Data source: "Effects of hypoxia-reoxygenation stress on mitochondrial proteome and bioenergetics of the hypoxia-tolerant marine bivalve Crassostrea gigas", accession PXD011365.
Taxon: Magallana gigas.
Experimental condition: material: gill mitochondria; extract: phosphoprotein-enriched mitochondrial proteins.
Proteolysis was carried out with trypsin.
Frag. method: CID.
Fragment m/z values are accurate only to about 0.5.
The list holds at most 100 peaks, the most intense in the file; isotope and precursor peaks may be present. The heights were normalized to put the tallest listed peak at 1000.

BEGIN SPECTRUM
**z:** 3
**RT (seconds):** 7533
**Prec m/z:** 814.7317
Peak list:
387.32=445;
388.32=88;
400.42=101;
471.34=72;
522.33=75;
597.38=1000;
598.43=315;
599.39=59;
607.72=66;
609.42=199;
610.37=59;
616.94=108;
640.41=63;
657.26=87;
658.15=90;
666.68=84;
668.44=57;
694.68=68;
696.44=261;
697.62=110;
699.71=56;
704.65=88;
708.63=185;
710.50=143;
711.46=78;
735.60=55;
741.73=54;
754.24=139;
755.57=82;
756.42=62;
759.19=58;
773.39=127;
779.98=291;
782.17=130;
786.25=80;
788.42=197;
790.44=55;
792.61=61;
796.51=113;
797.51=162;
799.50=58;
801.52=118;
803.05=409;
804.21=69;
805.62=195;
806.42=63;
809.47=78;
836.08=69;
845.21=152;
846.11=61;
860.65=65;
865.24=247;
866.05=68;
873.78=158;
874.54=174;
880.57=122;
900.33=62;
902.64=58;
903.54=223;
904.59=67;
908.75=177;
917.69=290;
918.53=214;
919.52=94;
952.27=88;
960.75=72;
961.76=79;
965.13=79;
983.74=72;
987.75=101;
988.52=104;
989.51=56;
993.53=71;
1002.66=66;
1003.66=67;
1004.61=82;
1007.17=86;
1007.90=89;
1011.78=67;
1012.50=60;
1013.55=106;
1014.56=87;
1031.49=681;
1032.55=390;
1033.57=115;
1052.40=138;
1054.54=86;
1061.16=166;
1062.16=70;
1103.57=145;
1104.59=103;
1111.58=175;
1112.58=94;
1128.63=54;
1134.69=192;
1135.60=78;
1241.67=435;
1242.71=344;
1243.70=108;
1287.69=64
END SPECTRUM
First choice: FLHDPTATEGYVGC[Propionamide]ALSSTVFR
Certainty: 75%
Not ruled out: nothing close
Assigned peaks: 522.33 -> y4, 609.42 -> y5, 616.94 -> b11++, 666.68 -> b12++, 696.44 -> y6, 697.62 -> y6 13C, 782.17 -> b14++, 809.47 -> y7, 880.57 -> y8, 1012.50 -> b9, 1054.54 -> y9, 1061.16 -> b20++, 1111.58 -> y10, 1112.58 -> y10 13C, 1134.69 -> b21++